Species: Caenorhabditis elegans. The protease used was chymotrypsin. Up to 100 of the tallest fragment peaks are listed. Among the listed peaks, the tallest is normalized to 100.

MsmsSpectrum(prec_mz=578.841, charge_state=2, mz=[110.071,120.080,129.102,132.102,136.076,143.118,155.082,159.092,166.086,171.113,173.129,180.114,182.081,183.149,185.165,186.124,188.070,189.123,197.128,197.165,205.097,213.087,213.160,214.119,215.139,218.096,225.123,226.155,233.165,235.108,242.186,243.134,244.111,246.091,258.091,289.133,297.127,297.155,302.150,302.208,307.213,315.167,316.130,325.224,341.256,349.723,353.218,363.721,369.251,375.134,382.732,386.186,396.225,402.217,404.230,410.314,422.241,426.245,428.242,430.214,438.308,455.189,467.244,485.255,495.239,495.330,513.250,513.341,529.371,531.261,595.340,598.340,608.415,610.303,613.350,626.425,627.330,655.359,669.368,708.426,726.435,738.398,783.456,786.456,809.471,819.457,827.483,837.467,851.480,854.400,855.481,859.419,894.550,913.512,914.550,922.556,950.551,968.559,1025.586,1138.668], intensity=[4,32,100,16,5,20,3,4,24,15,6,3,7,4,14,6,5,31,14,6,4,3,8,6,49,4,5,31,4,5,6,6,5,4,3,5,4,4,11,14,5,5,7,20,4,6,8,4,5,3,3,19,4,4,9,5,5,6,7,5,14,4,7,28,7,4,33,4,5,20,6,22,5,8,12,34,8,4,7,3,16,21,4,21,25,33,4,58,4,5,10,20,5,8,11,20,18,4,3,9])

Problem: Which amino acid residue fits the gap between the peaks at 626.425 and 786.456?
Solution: Observed difference: 160.031. Matching residue: cysteine (C) with carbamidomethylation. Residue mass: 160.031.

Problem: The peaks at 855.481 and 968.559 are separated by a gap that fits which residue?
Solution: Between the peaks lies a gap of 113.078, matching leucine or isoleucine (L/I), for which the residue mass is 113.084.

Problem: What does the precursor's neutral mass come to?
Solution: A neutral mass of 1155.667 Da follows from (m/z − 1.00728) × 2.

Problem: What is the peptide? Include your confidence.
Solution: ELKC[Carbamidomethyl]PKVIGI (99%)

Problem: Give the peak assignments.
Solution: 132.102 (y1) | 171.113 (y2-H2O) | 189.123 (y2) | 215.139 (a2) | 225.123 (b2-H2O) | 243.134 (b2) | 302.208 (y3) | 325.224 (int(PKV)) | 341.256 (int(KVI)) | 353.218 (b3-H2O) | 386.186 (int(KC[Carbamidomethyl]P)) | 402.217 (int(LKC[Carbamidomethyl])) | 428.242 (b7^2+) | 438.308 (int(PKVI)) | 485.255 (int(C[Carbamidomethyl]PKV)) | 495.330 (int(PKVIG)) | 513.250 (b4-H2O) | 529.371 (y5) | 531.261 (b4) | 610.303 (b5-H2O) | 626.425 (y6) | 738.398 (b6-H2O) | 786.456 (y7) | 827.483 (a7) | 837.467 (b7-H2O) | 855.481 (b7) | 914.550 (y8) | 950.551 (b8-H2O) | 968.559 (b8) | 1025.586 (b9)

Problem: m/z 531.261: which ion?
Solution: Peak at m/z 531.261, assigned b4: the first 4 residues (ELKC), charge 1+.